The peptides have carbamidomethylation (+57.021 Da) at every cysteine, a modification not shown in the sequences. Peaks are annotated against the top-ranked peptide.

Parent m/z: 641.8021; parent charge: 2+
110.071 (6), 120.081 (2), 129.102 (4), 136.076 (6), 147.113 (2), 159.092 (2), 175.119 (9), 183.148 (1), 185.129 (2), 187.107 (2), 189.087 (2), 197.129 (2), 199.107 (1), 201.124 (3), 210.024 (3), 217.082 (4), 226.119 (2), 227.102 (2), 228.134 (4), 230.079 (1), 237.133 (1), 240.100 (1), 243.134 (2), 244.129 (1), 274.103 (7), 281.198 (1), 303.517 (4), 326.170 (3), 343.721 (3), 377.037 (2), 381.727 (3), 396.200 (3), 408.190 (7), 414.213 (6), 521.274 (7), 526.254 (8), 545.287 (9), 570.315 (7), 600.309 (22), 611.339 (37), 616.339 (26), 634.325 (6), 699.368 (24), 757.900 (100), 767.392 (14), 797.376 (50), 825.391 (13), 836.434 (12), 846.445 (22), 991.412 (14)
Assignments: 129.10 y1-H2O | 136.08 immonium Y | 147.11 y1 | 189.09 a2 | 217.08 b2 | 274.10 b3 | 408.19 y3 | 521.27 y4 | 846.45 y7
Interpretation: SEGYPEVICTK, 0.90
PTMs: only the fixed ones | Theoretical neutral mass: 1281.5911 Da | Share of listed intensity explained: 13% | From protein: ribose-phosphate diphosphokinase (CHLRE_09g394550v5, A0A2K3DD97) | Species: Chlamydomonas reinhardtii | Observed mass: 1281.590 Da | Order taken from the database: S1-E2, P5-V7, C9-T10

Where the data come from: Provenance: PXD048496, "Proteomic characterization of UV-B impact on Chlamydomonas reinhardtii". The specimen is from Chlamydomonas reinhardtii. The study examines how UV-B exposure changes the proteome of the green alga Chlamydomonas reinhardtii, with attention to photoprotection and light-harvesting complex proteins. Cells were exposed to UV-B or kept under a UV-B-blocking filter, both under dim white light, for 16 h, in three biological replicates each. Recorded for this sample: material: cells, membrane-enriched pellet; treatment: UV-B; time: 16 h; medium: High Salt Medium. Digest: trypsin. The instrument used was Q Exactive HF.